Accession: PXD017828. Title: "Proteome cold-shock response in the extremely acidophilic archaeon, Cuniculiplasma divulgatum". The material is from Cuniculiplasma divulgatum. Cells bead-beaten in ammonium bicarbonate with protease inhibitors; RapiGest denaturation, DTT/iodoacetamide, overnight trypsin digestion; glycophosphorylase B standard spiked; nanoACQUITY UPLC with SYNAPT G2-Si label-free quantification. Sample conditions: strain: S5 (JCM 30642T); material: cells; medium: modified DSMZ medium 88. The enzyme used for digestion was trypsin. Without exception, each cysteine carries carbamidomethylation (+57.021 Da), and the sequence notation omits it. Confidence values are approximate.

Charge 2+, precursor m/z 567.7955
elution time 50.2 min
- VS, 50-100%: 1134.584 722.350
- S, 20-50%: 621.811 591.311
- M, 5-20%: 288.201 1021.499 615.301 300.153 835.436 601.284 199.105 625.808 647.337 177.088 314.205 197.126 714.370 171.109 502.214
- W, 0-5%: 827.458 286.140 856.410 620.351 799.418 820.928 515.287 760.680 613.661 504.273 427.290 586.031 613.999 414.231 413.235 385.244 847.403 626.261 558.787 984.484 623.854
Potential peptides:
- LGEIMSTDIR (prob. 99%)
Modifications: none | Calculated monoisotopic mass: 1133.5751 Da | Intensity explained: 58% | Bond coverage: 6 of 9 | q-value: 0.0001 | Protein match: CBS domain protein (CPM_1137, A0A1N5UWN0) | Position in protein: 70-79
What each peak is: prec+ (1134.58) | y6+ (722.35) | y5+ (591.31) | y2+ (288.20) | y9+ (1021.50) | b3+ (300.15) | y7+ (835.44) | y4+ (504.27) | b4+ (413.24) | a4+ (385.24) | b8+ (847.40) | prec-H2O++ (558.79)